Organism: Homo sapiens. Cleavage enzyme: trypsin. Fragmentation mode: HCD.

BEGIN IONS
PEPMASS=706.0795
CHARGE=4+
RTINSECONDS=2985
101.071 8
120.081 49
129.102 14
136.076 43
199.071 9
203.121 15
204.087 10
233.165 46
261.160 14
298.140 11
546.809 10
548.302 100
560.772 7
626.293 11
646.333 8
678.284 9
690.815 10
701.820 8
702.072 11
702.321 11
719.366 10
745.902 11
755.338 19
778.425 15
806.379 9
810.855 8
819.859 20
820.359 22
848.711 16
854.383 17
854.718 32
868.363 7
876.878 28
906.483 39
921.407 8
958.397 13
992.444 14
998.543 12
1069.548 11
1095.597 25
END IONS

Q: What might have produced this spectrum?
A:
1. FIVRDFQYNEEEMKADKEEMNR (confident)

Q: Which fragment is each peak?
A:
* 120.081 = immonium F
* 233.165 = a2
* 136.076 = immonium Y
* 906.483 = b7
* 854.718 = y20(3+) 13C
* 876.878 = y14(2+)
* 820.359 = y13(2+) 13C
* 819.859 = y13(2+)
* 755.338 = y12(2+)
* 854.383 = y20(3+)
* 778.425 = b6
* 992.444 = y8
* 261.160 = b2
* 702.072 = precursor-17(4+) 13C
* 1069.548 = b8
* 626.293 = y10(2+)
* 702.321 = precursor-17(4+) 13C2
* 690.815 = y11(2+)
* 806.379 = y6
* 678.284 = y5
* 810.855 = y13-18(2+)
* 101.071 = immonium Q
* 921.407 = y7
* 701.820 = precursor-17(4+)
* 868.363 = y14-17(2+)
* 560.772 = y9(2+)

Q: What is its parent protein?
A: V-type proton ATPase subunit C 1 (ATP6V1C1, P21283), residues 246 to 267.